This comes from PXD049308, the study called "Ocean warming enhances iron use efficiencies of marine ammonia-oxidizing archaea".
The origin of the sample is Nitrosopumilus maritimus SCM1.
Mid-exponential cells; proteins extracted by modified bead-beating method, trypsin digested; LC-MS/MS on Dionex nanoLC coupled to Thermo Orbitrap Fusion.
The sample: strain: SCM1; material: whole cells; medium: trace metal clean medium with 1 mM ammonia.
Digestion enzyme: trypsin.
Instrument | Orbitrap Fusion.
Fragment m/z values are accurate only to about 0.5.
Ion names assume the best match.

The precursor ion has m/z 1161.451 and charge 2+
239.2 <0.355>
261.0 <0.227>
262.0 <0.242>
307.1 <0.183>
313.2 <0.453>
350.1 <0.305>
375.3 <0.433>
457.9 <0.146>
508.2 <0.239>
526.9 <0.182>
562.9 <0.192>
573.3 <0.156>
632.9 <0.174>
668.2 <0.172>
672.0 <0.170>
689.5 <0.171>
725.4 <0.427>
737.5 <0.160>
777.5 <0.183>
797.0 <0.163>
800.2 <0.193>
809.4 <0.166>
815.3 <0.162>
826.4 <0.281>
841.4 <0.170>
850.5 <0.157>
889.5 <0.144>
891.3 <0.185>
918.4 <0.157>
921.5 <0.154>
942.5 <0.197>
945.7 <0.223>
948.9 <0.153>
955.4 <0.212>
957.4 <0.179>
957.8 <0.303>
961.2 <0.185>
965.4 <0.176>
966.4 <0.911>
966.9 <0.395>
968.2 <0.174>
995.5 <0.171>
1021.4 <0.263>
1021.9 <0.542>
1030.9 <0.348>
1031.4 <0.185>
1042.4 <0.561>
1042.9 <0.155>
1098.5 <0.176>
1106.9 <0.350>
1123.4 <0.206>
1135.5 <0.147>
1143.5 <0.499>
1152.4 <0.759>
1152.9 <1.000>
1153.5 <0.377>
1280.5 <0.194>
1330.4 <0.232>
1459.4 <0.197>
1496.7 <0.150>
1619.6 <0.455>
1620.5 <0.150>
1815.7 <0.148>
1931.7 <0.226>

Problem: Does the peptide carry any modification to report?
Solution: Modified: yes (carbamidomethylation on C7, carbamidomethylation on C9, carbamidomethylation on C15 and carbamidomethylation on C18).

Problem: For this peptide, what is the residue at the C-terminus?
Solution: Lysine (K).

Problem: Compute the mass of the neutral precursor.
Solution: Using (m/z − 1.00728) × 2, the mass is 2320.887 Da.

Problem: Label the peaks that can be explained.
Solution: 1152.9 precursor-H2O++, 966.4 y16++, 1042.4 y9+, 1021.9 y17-H2O++, 1619.6 y13+, 725.4 y6+, 1030.9 y17++, 826.4 y7+, 262.0 b2+, 508.2 y4+, 1330.4 y11+, 1931.7 y16+, 955.4 y8+, 1459.4 y12+, 1280.5 b10+, 307.1 y2+, 957.4 y16-H2O++, 668.2 y5+, 809.4 y7-NH3+, 1620.5 y13+ isotope, 1496.7 b12+, 1135.5 b9-NH3+

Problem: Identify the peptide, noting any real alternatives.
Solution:
  FNEPSKC(+57.02)EC(+57.02)QSETGC(+57.02)SNC(+57.02)K, very strong, 99%

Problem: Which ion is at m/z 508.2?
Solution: It is y4+ at m/z 508.2: the last 4 residues (SNCK), charge 1+.

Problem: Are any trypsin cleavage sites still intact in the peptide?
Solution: Uncut after K6; total 1.

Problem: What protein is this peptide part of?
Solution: DNA-directed RNA polymerase subunit Rpo3 (rpo3, A9A5C5), residues 84 to 102.